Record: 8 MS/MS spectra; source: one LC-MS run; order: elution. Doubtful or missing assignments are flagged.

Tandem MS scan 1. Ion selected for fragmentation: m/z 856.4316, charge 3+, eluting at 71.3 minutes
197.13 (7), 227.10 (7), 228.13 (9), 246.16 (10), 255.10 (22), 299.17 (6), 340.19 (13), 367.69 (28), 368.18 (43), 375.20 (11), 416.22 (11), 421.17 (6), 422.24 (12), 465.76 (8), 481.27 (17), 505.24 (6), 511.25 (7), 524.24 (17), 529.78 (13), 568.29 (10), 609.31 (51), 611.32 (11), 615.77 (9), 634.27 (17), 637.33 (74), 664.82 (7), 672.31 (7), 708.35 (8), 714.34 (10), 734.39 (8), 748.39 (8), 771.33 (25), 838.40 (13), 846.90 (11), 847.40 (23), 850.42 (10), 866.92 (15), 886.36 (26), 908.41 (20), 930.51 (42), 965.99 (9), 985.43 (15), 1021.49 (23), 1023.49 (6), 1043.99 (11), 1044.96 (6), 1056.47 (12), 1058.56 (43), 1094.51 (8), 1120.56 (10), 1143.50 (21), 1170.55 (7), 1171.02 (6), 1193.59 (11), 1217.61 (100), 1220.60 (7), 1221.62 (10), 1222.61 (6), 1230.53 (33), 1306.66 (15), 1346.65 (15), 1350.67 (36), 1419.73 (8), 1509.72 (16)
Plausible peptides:
- (+26)-ERPDLPPVQYEPVLC(cam)SRPTC(cam)K (long shot)
Neutral mass: 2566.273 Da
Explained peaks:
197.13 7 PV internal
227.10 7 EP internal
228.13 9 VQ internal
246.16 10 ?
255.10 22 ?
299.17 6 ?
340.19 13 ?
367.69 28 b6(2+)
368.18 43 ?
375.20 11 ?
416.22 11 b7(2+)
421.17 6 QYE internal
422.24 12 PPVQ internal
465.76 8 b8(2+)
481.27 17 ?
505.24 6 y4
511.25 7 y8(2+)
524.24 17 b4
529.78 13 b9(2+)
568.29 10 ?
609.31 51 y10(2+)
611.32 11 b10(2+)
615.77 9 ?
634.27 17 ?
637.33 74 b5
664.82 7 y11-18(2+)
672.31 7 ?
708.35 8 ?
714.34 10 PPVQYE internal
734.39 8 b6
748.39 8 ?
771.33 25 ?
838.40 13 ?
846.90 11 ?
847.40 23 ?
850.42 10 precursor-18(3+)
866.92 15 ?
886.36 26 ?
908.41 20 y7
930.51 42 b8
965.99 9 y16(2+)
985.43 15 ?
1021.49 23 y8
1023.49 6 ?
1043.99 11 ?
1044.96 6 ?
1056.47 12 ?
1058.56 43 b9
1094.51 8 ?
1120.56 10 y9
1143.50 21 ?
1170.55 7 ?
1171.02 6 ?
1193.59 11 ?
1217.61 100 y10
1220.60 7 ?
1221.62 10 b10
1222.61 6 ?
1230.53 33 ?
1306.66 15 ?
1346.65 15 y11
1350.67 36 b11
1419.73 8 ?
1509.72 16 y12

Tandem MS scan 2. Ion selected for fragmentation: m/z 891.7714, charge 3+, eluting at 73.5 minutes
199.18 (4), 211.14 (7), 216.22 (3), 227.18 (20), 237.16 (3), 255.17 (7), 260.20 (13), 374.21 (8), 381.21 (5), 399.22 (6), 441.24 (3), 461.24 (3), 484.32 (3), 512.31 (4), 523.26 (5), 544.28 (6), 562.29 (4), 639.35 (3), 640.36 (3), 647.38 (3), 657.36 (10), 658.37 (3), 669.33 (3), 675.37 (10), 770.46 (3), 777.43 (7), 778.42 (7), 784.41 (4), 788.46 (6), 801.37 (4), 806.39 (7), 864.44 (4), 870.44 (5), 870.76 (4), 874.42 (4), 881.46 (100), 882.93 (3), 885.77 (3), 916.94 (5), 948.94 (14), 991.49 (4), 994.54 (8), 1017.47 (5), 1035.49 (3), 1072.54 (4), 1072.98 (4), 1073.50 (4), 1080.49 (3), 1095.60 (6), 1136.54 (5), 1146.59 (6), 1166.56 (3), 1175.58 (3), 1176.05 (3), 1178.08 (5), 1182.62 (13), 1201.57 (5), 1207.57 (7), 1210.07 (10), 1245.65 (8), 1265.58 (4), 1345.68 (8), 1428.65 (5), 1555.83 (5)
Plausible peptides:
- (ac)-LVSGIQHPGSAGVYETTQHFM(ox)DIK (very likely)
Modifications: acetylation on the N-terminus and oxidation on M21 | Bonds covered: 15 of 23 | Protein's organism: Mus musculus | Neutral mass: 2672.292 Da | Order taken from the database: L1-V2, P8-G12, F20-D22, I23-K24
Explained peaks:
199.18 4 ?
211.14 7 ?
216.22 3 ?
227.18 20 a2
237.16 3 b2-18
255.17 7 b2
260.20 13 y2
374.21 8 ?
381.21 5 b4-18
399.22 6 b4
441.24 3 ?
461.24 3 ?
484.32 3 a5
512.31 4 b5
523.26 5 ?
544.28 6 ?
562.29 4 ?
639.35 3 ?
640.36 3 b6
647.38 3 ?
657.36 10 ?
658.37 3 ?
669.33 3 y5
675.37 10 ?
770.46 3 ?
777.43 7 b7
778.42 7 ?
784.41 4 ?
788.46 6 ?
801.37 4 ?
806.39 7 y6
864.44 4 ?
870.44 5 b17(2+)
870.76 4 ?
874.42 4 ?
881.46 100 ?
882.93 3 ?
885.77 3 precursor-18(3+)
916.94 5 y17-64(2+)
948.94 14 y17(2+)
991.49 4 ?
994.54 8 ?
1017.47 5 y18(2+)
1035.49 3 y8
1072.54 4 b11-17
1072.98 4 y19-17(2+)
1073.50 4 ?
1080.49 3 ?
1095.60 6 ?
1136.54 5 y9
1146.59 6 b12
1166.56 3 y21(2+)
1175.58 3 ?
1176.05 3 ?
1178.08 5 y22-64(2+)
1182.62 13 ?
1201.57 5 y22-17(2+)
1207.57 7 b22(2+)
1210.07 10 y22(2+)
1245.65 8 b13
1265.58 4 y10
1345.68 8 ?
1428.65 5 y11
1555.83 5 ?

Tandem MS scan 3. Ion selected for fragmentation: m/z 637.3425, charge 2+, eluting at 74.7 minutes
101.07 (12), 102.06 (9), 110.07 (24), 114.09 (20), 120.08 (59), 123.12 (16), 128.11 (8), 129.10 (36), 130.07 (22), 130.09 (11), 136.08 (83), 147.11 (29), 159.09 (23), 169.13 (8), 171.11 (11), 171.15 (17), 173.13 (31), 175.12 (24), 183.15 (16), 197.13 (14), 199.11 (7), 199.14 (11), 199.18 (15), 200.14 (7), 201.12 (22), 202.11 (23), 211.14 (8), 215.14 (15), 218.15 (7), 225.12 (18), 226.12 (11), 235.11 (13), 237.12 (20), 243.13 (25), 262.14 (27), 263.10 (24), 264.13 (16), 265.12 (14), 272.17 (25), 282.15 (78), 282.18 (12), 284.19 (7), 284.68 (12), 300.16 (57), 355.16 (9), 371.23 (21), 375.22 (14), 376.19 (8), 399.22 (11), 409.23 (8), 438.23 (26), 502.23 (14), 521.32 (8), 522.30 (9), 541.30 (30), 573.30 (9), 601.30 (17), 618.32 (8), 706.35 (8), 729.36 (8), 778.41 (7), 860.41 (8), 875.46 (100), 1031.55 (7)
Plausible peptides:
- (ac)-VTGVPGAEFVQK (very likely)
Modifications: acetylation on the N-terminus | Bonds covered: 5 of 11 | Protein's organism: Mus musculus | Neutral mass: 1272.670 Da | Order taken from the database: V1-T2, G6-Q11
Explained peaks:
101.07 12 immonium Q
102.06 9 immonium E
110.07 24 ?
114.09 20 a1
120.08 59 immonium F
123.12 16 ?
128.11 8 ?
129.10 36 y1-18
130.07 22 ?
130.09 11 y1-17
136.08 83 ?
147.11 29 y1
159.09 23 ?
169.13 8 ?
171.11 11 ?
171.15 17 ?
173.13 31 ?
175.12 24 ?
183.15 16 ?
197.13 14 ?
199.11 7 ?
199.14 11 ?
199.18 15 ?
200.14 7 ?
201.12 22 ?
202.11 23 ?
211.14 8 ?
215.14 15 a2
218.15 7 ?
225.12 18 b2-18
226.12 11 PGA internal
235.11 13 ?
237.12 20 ?
243.13 25 b2
262.14 27 ?
263.10 24 ?
264.13 16 ?
265.12 14 ?
272.17 25 ?
282.15 78 b3-18
282.18 12 ?
284.19 7 ?
284.68 12 ?
300.16 57 b3
355.16 9 PGAE internal
371.23 21 a4
375.22 14 ?
376.19 8 EFV internal
399.22 11 b4
409.23 8 ?
438.23 26 y8(2+)
502.23 14 PGAEF internal
521.32 8 ?
522.30 9 ?
541.30 30 ?
573.30 9 ?
601.30 17 PGAEFV internal
618.32 8 ?
706.35 8 ?
729.36 8 ?
778.41 7 y7
860.41 8 ?
875.46 100 y8
1031.55 7 y10

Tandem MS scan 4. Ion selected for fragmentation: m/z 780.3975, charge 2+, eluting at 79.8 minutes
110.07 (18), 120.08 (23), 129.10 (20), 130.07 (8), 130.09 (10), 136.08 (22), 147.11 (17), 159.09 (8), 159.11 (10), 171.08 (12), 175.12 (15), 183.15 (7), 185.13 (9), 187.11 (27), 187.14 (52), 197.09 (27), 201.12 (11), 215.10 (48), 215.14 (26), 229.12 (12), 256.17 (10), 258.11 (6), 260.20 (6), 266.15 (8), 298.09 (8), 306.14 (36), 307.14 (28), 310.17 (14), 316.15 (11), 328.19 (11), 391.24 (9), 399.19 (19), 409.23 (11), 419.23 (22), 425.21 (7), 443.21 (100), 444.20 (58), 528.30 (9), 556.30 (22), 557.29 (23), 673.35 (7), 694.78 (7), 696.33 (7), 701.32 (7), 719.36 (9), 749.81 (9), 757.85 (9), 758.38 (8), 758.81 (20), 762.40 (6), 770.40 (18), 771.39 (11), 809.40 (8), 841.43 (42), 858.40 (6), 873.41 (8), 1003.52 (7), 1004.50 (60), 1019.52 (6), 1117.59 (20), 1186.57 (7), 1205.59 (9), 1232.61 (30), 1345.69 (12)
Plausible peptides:
- (+26)-TSLDLYANVIHC(cam)K (likely)
Neutral mass: 1558.780 Da
Explained peaks:
110.07 18 immonium H
120.08 23 ?
129.10 20 y1-18
130.07 8 ?
130.09 10 y1-17
136.08 22 immonium Y
147.11 17 y1
159.09 8 ?
159.11 10 ?
171.08 12 ?
175.12 15 ?
183.15 7 ?
185.13 9 ?
187.11 27 a2
187.14 52 ?
197.09 27 b2-18
201.12 11 SL internal
215.10 48 b2
215.14 26 ?
229.12 12 LD internal
256.17 10 ?
258.11 6 ?
260.20 6 ?
266.15 8 ?
298.09 8 ?
306.14 36 ?
307.14 28 y2
310.17 14 b3-18
316.15 11 SLD internal
328.19 11 b3
391.24 9 ?
399.19 19 ?
409.23 11 ?
419.23 22 ?
425.21 7 b4-18
443.21 100 b4
444.20 58 y3
528.30 9 a5
556.30 22 b5
557.29 23 y4
673.35 7 y11(2+)
694.78 7 ?
696.33 7 ?
701.32 7 ?
719.36 9 b6
749.81 9 ?
757.85 9 ?
758.38 8 ?
758.81 20 ?
762.40 6 ?
770.40 18 y6
771.39 11 precursor-18(2+)
809.40 8 ?
841.43 42 y7
858.40 6 ?
873.41 8 ?
1003.52 7 b9
1004.50 60 y8
1019.52 6 ?
1117.59 20 y9
1186.57 7 ?
1205.59 9 ?
1232.61 30 y10
1345.69 12 y11

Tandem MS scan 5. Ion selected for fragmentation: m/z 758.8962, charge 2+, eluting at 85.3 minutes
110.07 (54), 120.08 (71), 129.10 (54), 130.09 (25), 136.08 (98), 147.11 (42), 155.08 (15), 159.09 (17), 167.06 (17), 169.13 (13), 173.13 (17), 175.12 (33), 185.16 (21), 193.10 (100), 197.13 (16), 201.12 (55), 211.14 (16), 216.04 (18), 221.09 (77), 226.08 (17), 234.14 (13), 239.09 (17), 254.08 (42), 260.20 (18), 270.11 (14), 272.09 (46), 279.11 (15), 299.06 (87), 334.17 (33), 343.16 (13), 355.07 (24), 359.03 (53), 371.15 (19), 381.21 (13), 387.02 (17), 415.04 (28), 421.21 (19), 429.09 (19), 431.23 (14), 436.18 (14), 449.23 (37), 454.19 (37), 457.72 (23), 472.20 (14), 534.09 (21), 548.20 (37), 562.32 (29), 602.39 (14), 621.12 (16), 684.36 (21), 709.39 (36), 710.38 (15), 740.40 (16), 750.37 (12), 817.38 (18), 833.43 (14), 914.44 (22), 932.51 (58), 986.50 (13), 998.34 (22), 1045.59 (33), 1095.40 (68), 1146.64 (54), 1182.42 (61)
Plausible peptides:
- (ac)-DNSIVIVVGETGSGK (long shot)
Neutral mass: 1515.778 Da
Explained peaks:
110.07 54 ?
120.08 71 ?
129.10 54 y1-18
130.09 25 y1-17
136.08 98 ?
147.11 42 y1
155.08 15 ?
159.09 17 ?
167.06 17 ?
169.13 13 ?
173.13 17 ?
175.12 33 ?
185.16 21 ?
193.10 100 ?
197.13 16 ?
201.12 55 ?
211.14 16 ?
216.04 18 ?
221.09 77 ?
226.08 17 ?
234.14 13 ?
239.09 17 ?
254.08 42 b2-18
260.20 18 ?
270.11 14 ?
272.09 46 b2
279.11 15 ?
299.06 87 ?
334.17 33 ?
343.16 13 ?
355.07 24 ?
359.03 53 ?
371.15 19 ?
381.21 13 ?
387.02 17 ?
415.04 28 ?
421.21 19 ?
429.09 19 ?
431.23 14 ?
436.18 14 ?
449.23 37 y5
454.19 37 b4-18
457.72 23 ?
472.20 14 b4
534.09 21 ?
548.20 37 ?
562.32 29 ?
602.39 14 ?
621.12 16 ?
684.36 21 b6
709.39 36 ?
710.38 15 ?
740.40 16 ?
750.37 12 ?
817.38 18 ?
833.43 14 y9
914.44 22 ?
932.51 58 ?
986.50 13 ?
998.34 22 ?
1045.59 33 y11
1095.40 68 ?
1146.64 54 ?
1182.42 61 ?

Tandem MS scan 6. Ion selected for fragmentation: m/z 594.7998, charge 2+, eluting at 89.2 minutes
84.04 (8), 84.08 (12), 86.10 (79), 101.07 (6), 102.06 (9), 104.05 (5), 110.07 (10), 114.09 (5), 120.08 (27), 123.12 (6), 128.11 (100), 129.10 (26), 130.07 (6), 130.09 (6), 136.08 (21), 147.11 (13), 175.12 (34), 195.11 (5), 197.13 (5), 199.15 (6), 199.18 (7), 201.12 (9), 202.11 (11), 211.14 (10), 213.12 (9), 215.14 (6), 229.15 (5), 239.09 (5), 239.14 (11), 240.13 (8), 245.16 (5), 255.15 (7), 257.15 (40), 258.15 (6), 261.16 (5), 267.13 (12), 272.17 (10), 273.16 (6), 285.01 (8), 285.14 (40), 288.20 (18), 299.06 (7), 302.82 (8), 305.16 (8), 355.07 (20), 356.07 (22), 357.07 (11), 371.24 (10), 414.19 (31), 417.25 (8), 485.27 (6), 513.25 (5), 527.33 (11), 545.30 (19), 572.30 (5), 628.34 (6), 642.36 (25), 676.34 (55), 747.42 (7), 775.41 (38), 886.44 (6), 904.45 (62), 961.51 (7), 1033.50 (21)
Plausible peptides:
- (ac)-LEEVMQELR (likely)
Neutral mass: 1187.585 Da
Explained peaks:
84.04 8 immonium E-18
84.08 12 ?
86.10 79 immonium L/I
101.07 6 immonium Q
102.06 9 immonium E
104.05 5 immonium M
110.07 10 ?
114.09 5 ?
120.08 27 ?
123.12 6 ?
128.11 100 a1
129.10 26 ?
130.07 6 ?
130.09 6 ?
136.08 21 ?
147.11 13 ?
175.12 34 y1
195.11 5 ?
197.13 5 ?
199.15 6 ?
199.18 7 ?
201.12 9 ?
202.11 11 ?
211.14 10 ?
213.12 9 ?
215.14 6 ?
229.15 5 ?
239.09 5 ?
239.14 11 ?
240.13 8 ?
245.16 5 ?
255.15 7 ?
257.15 40 a2
258.15 6 ?
261.16 5 ?
267.13 12 b2-18
272.17 10 ?
273.16 6 y4(2+)
285.01 8 ?
285.14 40 b2
288.20 18 y2
299.06 7 ?
302.82 8 ?
305.16 8 ?
355.07 20 ?
356.07 22 ?
357.07 11 ?
371.24 10 ?
414.19 31 b3
417.25 8 y3
485.27 6 ?
513.25 5 b4
527.33 11 ?
545.30 19 y4
572.30 5 ?
628.34 6 ?
642.36 25 ?
676.34 55 y5
747.42 7 ?
775.41 38 y6
886.44 6 y7-18
904.45 62 y7
961.51 7 ?
1033.50 21 y8

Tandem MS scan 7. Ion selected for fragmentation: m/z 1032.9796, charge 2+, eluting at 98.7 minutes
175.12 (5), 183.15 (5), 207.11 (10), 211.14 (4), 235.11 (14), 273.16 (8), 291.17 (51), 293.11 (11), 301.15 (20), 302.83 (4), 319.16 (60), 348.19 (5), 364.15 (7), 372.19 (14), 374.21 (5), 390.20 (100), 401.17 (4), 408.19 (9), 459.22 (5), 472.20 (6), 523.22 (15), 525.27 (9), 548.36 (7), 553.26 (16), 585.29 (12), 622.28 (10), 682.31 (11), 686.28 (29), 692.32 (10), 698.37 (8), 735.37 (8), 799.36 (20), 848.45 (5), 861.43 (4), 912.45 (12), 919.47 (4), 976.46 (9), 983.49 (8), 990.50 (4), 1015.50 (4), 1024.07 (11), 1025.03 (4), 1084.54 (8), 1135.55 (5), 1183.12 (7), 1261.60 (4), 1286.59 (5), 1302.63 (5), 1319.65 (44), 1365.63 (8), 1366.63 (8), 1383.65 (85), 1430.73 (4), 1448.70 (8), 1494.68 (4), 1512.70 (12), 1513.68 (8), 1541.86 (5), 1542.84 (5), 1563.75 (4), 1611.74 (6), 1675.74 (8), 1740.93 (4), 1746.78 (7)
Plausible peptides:
- (ac)-LYAYEPSDTALLYDNM(ox)K (likely)
Neutral mass: 2063.945 Da
Explained peaks:
175.12 5 ?
183.15 5 ?
207.11 10 YA-28 internal
211.14 4 ?
235.11 14 YA internal
273.16 8 ?
291.17 51 a2
293.11 11 YE internal
301.15 20 b2-18
302.83 4 ?
319.16 60 b2
348.19 5 ?
364.15 7 AYE internal
372.19 14 b3-18
374.21 5 ?
390.20 100 b3
401.17 4 PSDT internal
408.19 9 y3
459.22 5 y4-64
472.20 6 PSDTA internal
523.22 15 y4
525.27 9 a4
548.36 7 ?
553.26 16 b4
585.29 12 PSDTAL internal
622.28 10 y5-64
682.31 11 b5
686.28 29 y5
692.32 10 y12(2+)
698.37 8 ?
735.37 8 y6-64
799.36 20 y6
848.45 5 y7-64
861.43 4 ?
912.45 12 y7
919.47 4 ?
976.46 9 ?
983.49 8 y8
990.50 4 ?
1015.50 4 ?
1024.07 11 ?
1025.03 4 ?
1084.54 8 y9
1135.55 5 y10-64
1183.12 7 ?
1261.60 4 ?
1286.59 5 y11
1302.63 5 ?
1319.65 44 y12-64
1365.63 8 y12-18
1366.63 8 y12-17
1383.65 85 y12
1430.73 4 ?
1448.70 8 ?
1494.68 4 y13-18
1512.70 12 ?
1513.68 8 ?
1541.86 5 ?
1542.84 5 ?
1563.75 4 ?
1611.74 6 y14-64
1675.74 8 y14
1740.93 4 ?
1746.78 7 y15

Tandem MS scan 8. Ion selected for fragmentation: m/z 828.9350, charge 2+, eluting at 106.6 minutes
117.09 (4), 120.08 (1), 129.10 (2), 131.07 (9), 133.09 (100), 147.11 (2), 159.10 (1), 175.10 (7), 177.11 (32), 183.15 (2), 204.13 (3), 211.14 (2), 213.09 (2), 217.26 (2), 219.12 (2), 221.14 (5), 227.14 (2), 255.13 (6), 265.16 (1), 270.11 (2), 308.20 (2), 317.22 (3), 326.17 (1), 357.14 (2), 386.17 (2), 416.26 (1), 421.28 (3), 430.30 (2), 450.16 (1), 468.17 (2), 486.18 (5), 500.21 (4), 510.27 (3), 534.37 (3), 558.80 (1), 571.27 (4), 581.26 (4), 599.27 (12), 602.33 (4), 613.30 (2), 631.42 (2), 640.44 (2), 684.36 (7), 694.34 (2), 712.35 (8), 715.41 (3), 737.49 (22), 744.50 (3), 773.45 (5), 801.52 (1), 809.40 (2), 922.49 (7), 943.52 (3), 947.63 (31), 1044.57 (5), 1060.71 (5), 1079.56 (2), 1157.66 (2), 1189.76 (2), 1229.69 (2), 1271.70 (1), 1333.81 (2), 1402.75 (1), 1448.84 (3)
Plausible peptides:
- (+26)-IDMNLTDLLGELQR (toss-up)
Neutral mass: 1655.855 Da
Explained peaks:
117.09 4 ?
120.08 1 ?
129.10 2 ?
131.07 9 ?
133.09 100 ?
147.11 2 ?
159.10 1 ?
175.10 7 ?
177.11 32 ?
183.15 2 ?
204.13 3 ?
211.14 2 ?
213.09 2 ?
217.26 2 ?
219.12 2 ?
221.14 5 ?
227.14 2 a2
255.13 6 b2
265.16 1 ?
270.11 2 ?
308.20 2 ?
317.22 3 ?
326.17 1 ?
357.14 2 ?
386.17 2 b3
416.26 1 y3
421.28 3 ?
430.30 2 ?
450.16 1 ?
468.17 2 ?
486.18 5 ?
500.21 4 b4
510.27 3 ?
534.37 3 ?
558.80 1 ?
571.27 4 ?
581.26 4 ?
599.27 12 ?
602.33 4 y5
613.30 2 b5
631.42 2 ?
640.44 2 ?
684.36 7 ?
694.34 2 ?
712.35 8 ?
715.41 3 y6
737.49 22 ?
744.50 3 ?
773.45 5 ?
801.52 1 ?
809.40 2 ?
922.49 7 ?
943.52 3 y8
947.63 31 ?
1044.57 5 y9
1060.71 5 ?
1079.56 2 ?
1157.66 2 y10
1189.76 2 ?
1229.69 2 ?
1271.70 1 y11
1333.81 2 ?
1402.75 1 y12
1448.84 3 ?

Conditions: Sample species: Mus musculus. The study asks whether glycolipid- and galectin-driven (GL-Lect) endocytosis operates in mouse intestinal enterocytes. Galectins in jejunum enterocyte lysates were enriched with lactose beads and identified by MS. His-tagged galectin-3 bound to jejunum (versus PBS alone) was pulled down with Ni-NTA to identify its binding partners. Digestion: trypsin. Dissociation method: HCD.